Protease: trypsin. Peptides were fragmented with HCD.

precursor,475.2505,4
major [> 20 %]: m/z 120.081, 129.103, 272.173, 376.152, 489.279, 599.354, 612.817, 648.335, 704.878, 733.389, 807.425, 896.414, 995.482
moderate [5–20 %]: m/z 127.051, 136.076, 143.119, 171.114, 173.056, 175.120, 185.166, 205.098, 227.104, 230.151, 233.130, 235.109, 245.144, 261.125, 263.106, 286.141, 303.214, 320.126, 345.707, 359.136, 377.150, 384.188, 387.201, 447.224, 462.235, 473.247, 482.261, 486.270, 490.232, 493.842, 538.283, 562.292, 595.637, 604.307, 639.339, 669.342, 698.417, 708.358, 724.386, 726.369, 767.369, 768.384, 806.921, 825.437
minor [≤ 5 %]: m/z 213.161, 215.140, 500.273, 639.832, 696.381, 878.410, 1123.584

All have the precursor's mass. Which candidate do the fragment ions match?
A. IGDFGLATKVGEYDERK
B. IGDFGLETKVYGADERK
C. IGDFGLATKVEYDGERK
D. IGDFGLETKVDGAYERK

C = IGDFGLATKVEYDGERK.

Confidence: near certain
Peak identities: [(733.389, "y(13)^2+"), (120.081, "imm. F"), (648.335, "y(11)^2+"), (489.279, "y(4)"), (129.103, "y(1)-H2O"), (995.482, "y(8)"), (612.817, "y(10)^2+"), (807.425, "y(14)^2+ 13C"), (704.878, "y(12)^2+"), (896.414, "y(7)"), (235.109, "DF-CO internal"), (767.369, "y(6)"), (377.150, "GDFG internal"), (604.307, "y(5)"), (538.283, "y(14)^3+"), (136.076, "imm. Y"), (320.126, "GDF internal"), (806.921, "y(14)^2+"), (562.292, "y(9)^2+"), (171.114, "b(2)"), (143.119, "a(2)"), (724.386, "y(13)-H2O^2+"), (245.144, "y(4)^2+"), (205.098, "FG internal"), (595.637, "y(16)^3+"), (384.188, "y(6)^2+"), (230.151, "TK internal"), (173.056, "GD internal"), (490.232, "b(5)"), (263.106, "DF internal"), (303.214, "y(2)"), (462.235, "a(5)"), (286.141, "b(3)"), (878.410, "y(7)-H2O"), (1123.584, "y(9)")]